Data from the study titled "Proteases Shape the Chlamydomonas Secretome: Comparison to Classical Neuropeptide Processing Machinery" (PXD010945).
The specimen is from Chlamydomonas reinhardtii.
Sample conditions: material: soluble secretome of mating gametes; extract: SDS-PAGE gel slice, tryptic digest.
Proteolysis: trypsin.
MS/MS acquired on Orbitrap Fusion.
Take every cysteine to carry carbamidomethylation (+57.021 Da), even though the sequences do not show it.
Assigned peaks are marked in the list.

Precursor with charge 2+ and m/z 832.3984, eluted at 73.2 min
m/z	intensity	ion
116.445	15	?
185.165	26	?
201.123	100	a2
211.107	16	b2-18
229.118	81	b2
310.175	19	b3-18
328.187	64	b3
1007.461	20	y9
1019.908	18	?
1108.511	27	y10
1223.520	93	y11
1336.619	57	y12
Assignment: EVVLDTADEEELSSK
Match confidence: 90%
Elemental formula: C69H114N16O31; Intensity explained: 89%; Protein: Chloride conductance regulatory protein ICln (CHLRE_12g538150v5, A0A2K3D5B6); Location: 25-39; Organism: Chlamydomonas reinhardtii; Residues the ladder does not order: E1-V2, A7-K15